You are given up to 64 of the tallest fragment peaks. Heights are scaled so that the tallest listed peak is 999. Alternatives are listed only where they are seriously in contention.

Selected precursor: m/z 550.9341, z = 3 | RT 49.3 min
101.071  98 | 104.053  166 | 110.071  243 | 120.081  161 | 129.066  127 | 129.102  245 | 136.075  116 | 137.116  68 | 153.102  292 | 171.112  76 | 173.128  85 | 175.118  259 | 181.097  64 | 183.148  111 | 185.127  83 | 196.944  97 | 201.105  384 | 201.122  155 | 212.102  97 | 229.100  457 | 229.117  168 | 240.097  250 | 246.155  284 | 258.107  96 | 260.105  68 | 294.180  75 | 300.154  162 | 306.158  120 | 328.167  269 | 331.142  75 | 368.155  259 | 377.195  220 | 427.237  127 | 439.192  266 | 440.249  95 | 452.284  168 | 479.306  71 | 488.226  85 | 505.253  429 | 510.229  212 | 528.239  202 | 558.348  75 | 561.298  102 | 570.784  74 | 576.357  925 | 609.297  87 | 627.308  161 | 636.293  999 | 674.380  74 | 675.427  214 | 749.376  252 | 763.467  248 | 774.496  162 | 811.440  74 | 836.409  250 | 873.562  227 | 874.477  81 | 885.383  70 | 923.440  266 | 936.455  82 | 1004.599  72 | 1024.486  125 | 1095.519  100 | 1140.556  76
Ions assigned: 175.118: y1 | 306.158: y2 | 377.195: y3 | 505.253: y4 | 636.293: y5 | 749.376: y6 | 836.409: y7 | 923.440: y8 | 1024.486: y9 | 258.107: b2 | 528.239: b5 | 627.308: b6 | 488.226: y4-NH3 | 240.097: b2-H2O | 368.155: b3-H2O | 439.192: b4-H2O | 510.229: b5-H2O | 609.297: b6-H2O | 885.383: b9-NH3 | 171.112: int AV | 173.128: int VT-CO | 201.122: int VT | 260.105: int MQ | 331.142: int MQA | 101.071: Imm-Q | 104.053: Imm-M
Candidate: EQQAAVTSSIMQAMR [99%]
Mods: none
Chemical formula: C66H115N21O24S2
Precursor mass error: -3.7 ppm
Bond coverage: 11 of 14
From protein: Enhancer of mRNA-decapping protein 4 (EDC4, Q6P2E9)
Location: 1233-1247
Protein's organism: Homo sapiens

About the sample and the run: Organism of origin: Homo sapiens. Recorded for this sample: strain: HEK293; material: cells; extract: total proteome; method: SILAC labelling; fraction: 12. Protease for the digest: trypsin. Fragmentation: HCD.